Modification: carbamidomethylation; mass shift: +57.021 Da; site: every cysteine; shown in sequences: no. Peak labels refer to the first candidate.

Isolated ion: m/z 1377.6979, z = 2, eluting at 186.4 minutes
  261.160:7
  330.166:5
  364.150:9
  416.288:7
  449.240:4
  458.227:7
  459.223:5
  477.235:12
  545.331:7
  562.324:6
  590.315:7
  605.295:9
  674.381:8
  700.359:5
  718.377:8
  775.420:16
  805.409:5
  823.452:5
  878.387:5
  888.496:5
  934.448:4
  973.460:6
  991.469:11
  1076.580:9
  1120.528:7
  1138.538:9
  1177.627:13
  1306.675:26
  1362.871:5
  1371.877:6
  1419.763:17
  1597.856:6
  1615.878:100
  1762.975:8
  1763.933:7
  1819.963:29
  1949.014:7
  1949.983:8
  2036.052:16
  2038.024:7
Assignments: 416.288 [y4], 545.331 [y5 +E], 674.381 [y6 +E], 775.420 [y7 +T], 888.496 [y8 +L], 1076.580 [y10 +ST], 1177.627 [y11 +T], 1306.675 [y12 +E], 1419.763 [y13 +I], 1615.878 [y15 +PV], 1762.975 [y16 +F], 1819.963 [y17 +G], 1949.014 [y18 +E], 2036.052 [y19 +S], 261.160 [b2 +IF], 477.235 [b4 +TD], 590.315 [b5 +L], 718.377 [b6 +Q], 805.409 [b7 +S], 934.448 [b8 +E], 991.469 [b9 +G], 1138.538 [b10 +F], 1597.856 [y15-H2O], 459.223 [b4-H2O], 700.359 [b6-H2O], 973.460 [b9-H2O], 1120.528 [b10-H2O], 449.240 [a4], 562.324 [a5], 330.166 [int(TDL)], 364.150 [int(FTD)], 458.227 [int(TDLQ)]
Proposed sequence: IFTDLQSEGFPVIETSTLTEEGVIK with an M+1 precursor
Probability correct: 90%
Close rivals: none close
Mods: none | Theoretical neutral mass: 2752.4059 Da | Intensity explained: 89% | Backbone bonds with an ion: 17 of 24 | Protein match: GTP-binding protein 4 (GTPBP4, Q9BZE4) | Residues: 306-330 | Measured neutral mass: 2753.381 Da (M+1 peak) | Stretches of unproven order: I1-F2, T3-D4, P11-V12, S16-T17, G22-K25

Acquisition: This sample is of Homo sapiens origin. Sample conditions: material: cell lysate tryptic digest; method: 1D RP UHPLC-MS/MS, 240 min gradient. The enzyme used for digestion was trypsin. Precursors were fragmented using HCD.